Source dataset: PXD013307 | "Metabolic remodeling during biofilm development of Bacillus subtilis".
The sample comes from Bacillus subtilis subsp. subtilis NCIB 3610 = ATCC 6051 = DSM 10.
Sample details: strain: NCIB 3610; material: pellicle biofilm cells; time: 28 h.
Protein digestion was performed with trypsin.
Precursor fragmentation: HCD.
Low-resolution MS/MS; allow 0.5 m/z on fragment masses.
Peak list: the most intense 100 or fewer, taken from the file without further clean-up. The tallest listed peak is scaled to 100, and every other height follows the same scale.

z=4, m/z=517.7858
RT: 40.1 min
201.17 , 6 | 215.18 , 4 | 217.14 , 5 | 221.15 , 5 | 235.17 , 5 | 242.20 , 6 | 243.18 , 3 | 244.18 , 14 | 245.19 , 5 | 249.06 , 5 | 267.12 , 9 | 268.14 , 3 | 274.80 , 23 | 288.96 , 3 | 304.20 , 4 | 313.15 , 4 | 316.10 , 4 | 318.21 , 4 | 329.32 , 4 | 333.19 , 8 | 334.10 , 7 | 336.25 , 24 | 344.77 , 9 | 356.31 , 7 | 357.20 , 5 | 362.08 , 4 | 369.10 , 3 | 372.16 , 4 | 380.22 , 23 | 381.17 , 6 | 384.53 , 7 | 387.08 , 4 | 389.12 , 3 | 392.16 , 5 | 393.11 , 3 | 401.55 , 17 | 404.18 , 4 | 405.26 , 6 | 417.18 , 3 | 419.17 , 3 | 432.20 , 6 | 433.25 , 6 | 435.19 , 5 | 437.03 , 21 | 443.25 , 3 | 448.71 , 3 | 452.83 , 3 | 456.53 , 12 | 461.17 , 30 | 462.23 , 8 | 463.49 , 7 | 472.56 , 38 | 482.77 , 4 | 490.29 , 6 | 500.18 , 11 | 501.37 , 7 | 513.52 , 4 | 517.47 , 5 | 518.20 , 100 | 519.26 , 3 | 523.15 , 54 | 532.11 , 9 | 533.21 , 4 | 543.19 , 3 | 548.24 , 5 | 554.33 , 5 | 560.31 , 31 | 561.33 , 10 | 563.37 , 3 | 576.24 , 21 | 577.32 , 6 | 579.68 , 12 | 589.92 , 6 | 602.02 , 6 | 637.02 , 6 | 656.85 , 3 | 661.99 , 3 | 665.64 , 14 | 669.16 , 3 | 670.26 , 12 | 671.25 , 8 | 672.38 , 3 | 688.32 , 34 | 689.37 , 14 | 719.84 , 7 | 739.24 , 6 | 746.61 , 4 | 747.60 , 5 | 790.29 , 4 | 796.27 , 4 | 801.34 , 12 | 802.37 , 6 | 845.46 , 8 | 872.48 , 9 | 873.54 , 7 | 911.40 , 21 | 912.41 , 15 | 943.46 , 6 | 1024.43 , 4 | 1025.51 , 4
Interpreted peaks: 404.18: y3; 461.17: y4; 560.31: y5; 688.32: y6; 344.77: y6^2+; 801.34: y7; 872.48: y8; 943.46: y9; 472.56: y9^2+; 523.15: y10^2+; 637.02: y12^2+; 665.64: y13^2+; 845.46: y16^2+; 380.22: b3; 576.24: b5; 739.24: b6; 911.40: b8; 1024.43: b9; 563.37: b10^2+; 443.25: y4-18; 362.08: b3-18; 554.33: b10-18^2+; 589.92: b11-18^2+; 215.18: a2; 548.24: a5; 381.17: b3 isotope; 462.23: y4 isotope; 561.33: y5 isotope; 577.32: b5 isotope; 689.37: y6 isotope; 802.37: y7 isotope; 873.54: y8 isotope; 912.41: b8 isotope
Rank 1: IEHPVYGDLTAAIQVGTRK (confident, 99%)
Modifications: none
Formula: C92H150N26O28
Monoisotopic mass: 2067.1113 Da
Precursor mass error: +1.4 ppm
Bonds covered: 13 of 18
From protein: Transcription repressor NadR (nadR, P39667)
Species: Bacillus subtilis